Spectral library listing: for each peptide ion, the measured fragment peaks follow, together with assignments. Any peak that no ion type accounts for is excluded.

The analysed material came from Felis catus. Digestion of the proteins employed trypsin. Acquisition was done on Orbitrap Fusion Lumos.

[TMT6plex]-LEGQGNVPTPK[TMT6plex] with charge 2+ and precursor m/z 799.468
| 230.17 | 91 | "intact tag"
| 343.25 | 24 | "b1"
| 444.30 | 25 | "a2"
| 472.30 | 35 | "b2"
| 473.33 | 100 | "y2"
| 671.43 | 78 | "y4"
| 790.95 | 21 | "precursor-NH3²⁺"
| 828.44 | 72 | "b6"
| 899.51 | 19 | "a7"
| 927.51 | 55 | "b7"
| 941.55 | 18 | "y7"
| 1125.60 | 22 | "b9"
| 1126.64 | 18 | "y9"
Reliability: 99%

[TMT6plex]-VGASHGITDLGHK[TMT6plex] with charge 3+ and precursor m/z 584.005
| 110.07 | 68 | "immonium H"
| 230.17 | 100 | "intact tag"
| 257.17 | 15 | "y2²⁺"
| 341.20 | 38 | "b5²⁺"
| 369.71 | 65 | "b6²⁺"
| 376.27 | 77 | "y1"
| 395.20 | 16 | "int(SHGI)"
| 426.25 | 10 | "b7²⁺"
| 457.30 | 10 | "b3"
| 467.77 | 15 | "b8-H2O²⁺"
| 513.33 | 19 | "y2"
| 534.29 | 53 | "b9²⁺"
| 544.33 | 22 | "b4"
| 570.36 | 40 | "y3"
| 619.34 | 9 | "b11²⁺"
| 681.39 | 11 | "b5"
| 683.44 | 15 | "y4"
| 798.47 | 18 | "y5"
| 899.51 | 32 | "y6"
| 1067.56 | 11 | "b9"
| 1069.61 | 9 | "y8"
Reliability: 99%

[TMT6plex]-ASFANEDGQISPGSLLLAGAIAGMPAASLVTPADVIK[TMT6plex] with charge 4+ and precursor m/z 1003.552
| 120.08 | 6 | "immonium F"
| 169.10 | 9 | "int(PA)"
| 224.10 | 8 | "int(SPG-H2O)"
| 230.17 | 10 | "intact tag"
| 240.13 | 17 | "int(PAA)"
| 242.11 | 10 | "int(SPG)"
| 284.12 | 8 | "int(PAD)"
| 327.16 | 10 | "int(PAAS)"
| 355.20 | 13 | "int(ISPG)"
| 376.27 | 40 | "y1"
| 436.27 | 9 | "y6²⁺"
| 440.25 | 8 | "int(PAASL)"
| 468.28 | 14 | "int(PGSLL)"
| 489.36 | 24 | "y2"
| 535.31 | 11 | "b3"
| 539.32 | 7 | "int(PAASLV)"
| 588.43 | 24 | "y3"
| 606.34 | 15 | "b4"
| 703.45 | 16 | "y4"
| 720.39 | 10 | "b5"
| 755.95 | 6 | "y13²⁺"
| 774.49 | 7 | "y5"
| 849.43 | 12 | "b6"
| 871.54 | 100 | "y6"
| 964.45 | 21 | "b7"
| 972.59 | 49 | "y7"
| 1021.48 | 7 | "b8"
| 1071.66 | 32 | "y8"
| 1121.54 | 7 | "a9"
| 1149.53 | 54 | "b9"
| 1184.74 | 12 | "y9"
| 1262.62 | 57 | "b10"
| 1271.78 | 13 | "y10"
| 1331.64 | 28 | "b11-H2O"
| 1349.65 | 57 | "b11"
| 1510.89 | 15 | "y13"
Reliability: 99%

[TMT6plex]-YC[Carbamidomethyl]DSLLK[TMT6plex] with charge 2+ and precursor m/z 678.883
| 230.17 | 100 | "intact tag"
| 365.24 | 16 | "a1"
| 376.27 | 47 | "y1"
| 393.23 | 24 | "b1"
| 489.36 | 18 | "y2"
| 668.29 | 42 | "b3"
| 669.88 | 13 | "precursor-H2O²⁺"
| 689.47 | 53 | "y4"
| 755.32 | 17 | "b4"
| 804.50 | 13 | "y5"
| 868.40 | 24 | "b5"
| 964.54 | 20 | "y6"
| 981.49 | 19 | "b6"
Reliability: 99%

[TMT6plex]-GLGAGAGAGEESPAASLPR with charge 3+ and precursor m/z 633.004
| 102.05 | 13 | "immonium E"
| 141.10 | 6 | "int(PA-CO)"
| 159.08 | 5 | "int(AS)"
| 169.10 | 8 | "int(PA)"
| 175.12 | 6 | "y1"
| 185.09 | 4 | "int(SP)"
| 186.09 | 5 | "int(GAG)"
| 187.07 | 25 | "int(GE)"
| 230.17 | 15 | "intact tag"
| 255.14 | 15 | "y2-NH3"
| 258.11 | 5 | "int(AGE)"
| 259.09 | 5 | "int(EE)"
| 272.17 | 19 | "y2"
| 316.11 | 7 | "int(GEE)"
| 356.21 | 17 | "y7²⁺"
| 385.25 | 8 | "y3"
| 400.27 | 8 | "b2"
| 457.30 | 12 | "b3"
| 472.29 | 18 | "y4"
| 528.33 | 21 | "b4"
| 543.32 | 27 | "y5"
| 585.35 | 59 | "b5"
| 614.36 | 24 | "y6"
| 628.40 | 10 | "a6"
| 656.39 | 37 | "b6"
| 711.41 | 100 | "y7"
| 713.41 | 91 | "b7"
| 756.45 | 15 | "a8"
| 780.43 | 4 | "y8-H2O"
| 784.45 | 44 | "b8"
| 798.44 | 60 | "y8"
| 841.47 | 38 | "b9"
| 909.47 | 9 | "y9-H2O"
| 927.49 | 39 | "y9"
| 942.52 | 6 | "a10"
| 970.51 | 20 | "b10"
| 1056.52 | 7 | "y10"
| 1095.54 | 6 | "y11-H2O"
| 1099.55 | 10 | "b11"
| 1113.55 | 26 | "y11"
| 1168.58 | 4 | "b12-H2O"
| 1184.58 | 4 | "y12"
| 1186.59 | 8 | "b12"
Reliability: 99%

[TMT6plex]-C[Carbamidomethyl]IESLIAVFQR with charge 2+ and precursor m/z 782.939
| 120.08 | 22 | "immonium F"
| 158.09 | 6 | "y1-NH3"
| 175.12 | 45 | "y1"
| 230.17 | 60 | "intact tag"
| 276.13 | 14 | "int(FQ)"
| 286.15 | 21 | "y2-NH3"
| 303.18 | 5 | "y2"
| 362.21 | 29 | "a1"
| 390.20 | 66 | "b1"
| 433.22 | 18 | "y3-NH3"
| 450.25 | 16 | "y3"
| 475.29 | 14 | "a2"
| 503.28 | 21 | "b2"
| 549.31 | 9 | "y4"
| 603.33 | 5 | "y5-NH3"
| 604.33 | 9 | "a3"
| 620.35 | 17 | "y5"
| 632.33 | 37 | "b3"
| 691.36 | 6 | "a4"
| 701.35 | 12 | "b4-H2O"
| 719.36 | 60 | "b4"
| 733.44 | 15 | "y6"
| 773.93 | 15 | "precursor-H2O²⁺"
| 804.45 | 11 | "a5"
| 814.44 | 10 | "b5-H2O"
| 832.44 | 100 | "b5"
| 846.52 | 10 | "y7"
| 917.53 | 5 | "a6"
| 933.55 | 48 | "y8"
| 945.53 | 57 | "b6"
| 1016.56 | 80 | "b7"
| 1062.59 | 49 | "y9"
| 1115.63 | 34 | "b8"
| 1175.68 | 57 | "y10"
| 1262.69 | 7 | "b9"
Reliability: 99%